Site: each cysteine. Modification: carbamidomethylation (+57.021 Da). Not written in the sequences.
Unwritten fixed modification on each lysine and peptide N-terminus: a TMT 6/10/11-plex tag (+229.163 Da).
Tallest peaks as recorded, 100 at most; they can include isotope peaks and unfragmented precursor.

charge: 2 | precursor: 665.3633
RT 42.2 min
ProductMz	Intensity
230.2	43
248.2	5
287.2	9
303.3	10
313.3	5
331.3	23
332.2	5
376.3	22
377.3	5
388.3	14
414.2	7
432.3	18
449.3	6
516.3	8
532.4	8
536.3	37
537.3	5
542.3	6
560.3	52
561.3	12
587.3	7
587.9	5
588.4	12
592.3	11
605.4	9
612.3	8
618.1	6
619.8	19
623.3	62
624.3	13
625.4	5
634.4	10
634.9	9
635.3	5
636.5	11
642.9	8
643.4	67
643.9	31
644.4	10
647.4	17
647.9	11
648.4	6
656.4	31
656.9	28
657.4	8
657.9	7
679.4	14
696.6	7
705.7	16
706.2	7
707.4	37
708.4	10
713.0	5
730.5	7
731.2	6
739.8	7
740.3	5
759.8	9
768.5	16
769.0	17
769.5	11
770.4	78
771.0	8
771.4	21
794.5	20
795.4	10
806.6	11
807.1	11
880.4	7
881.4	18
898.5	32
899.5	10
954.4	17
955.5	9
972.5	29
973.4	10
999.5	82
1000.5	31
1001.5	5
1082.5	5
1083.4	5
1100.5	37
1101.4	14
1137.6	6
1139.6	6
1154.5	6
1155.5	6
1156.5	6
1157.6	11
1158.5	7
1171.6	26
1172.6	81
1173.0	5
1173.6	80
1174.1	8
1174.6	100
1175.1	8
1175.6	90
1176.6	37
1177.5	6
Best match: TTQFSCK
Match probability: 99%
Mods: only the fixed ones; Calculated mass: 1328.7164 Da; Share of listed intensity explained: 37%; Backbone bonds with an ion: 6 of 6; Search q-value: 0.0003; Protein's organism: Bos taurus; Residues whose order the peaks leave open: none
Peak identities: a1 (303.3) | b1 (331.3) | y1 (376.3) | y1+i (377.3) | b2-H2O (414.2) | b2 (432.3) | a3 (532.4) | y2 (536.3) | y2+i (537.3) | b3-H2O (542.3) | b3 (560.3) | b3+i (561.3) | y3 (623.3) | y3+i (624.3) | precursor-H2O^2 (656.4) | a4 (679.4) | b4 (707.4) | b4+i (708.4) | y4 (770.4) | b5 (794.5) | b5+i (795.4) | y5-H2O (880.4) | y5-NH3 (881.4) | y5 (898.5) | y5+i (899.5) | b6 (954.4) | b6+i (955.5) | y6 (999.5) | y6+i (1000.5)

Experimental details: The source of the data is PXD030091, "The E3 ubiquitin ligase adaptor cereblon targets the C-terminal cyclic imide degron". The study covers Homo sapiens and Bos taurus. The sample: material: eye lens; extract: tryptic peptides, high-pH reversed-phase fraction; fraction: 4. Protease: trypsin. Instrument: Orbitrap Fusion Lumos (fragmentation by CID). MS2 resolution: low (0.5 m/z tolerance).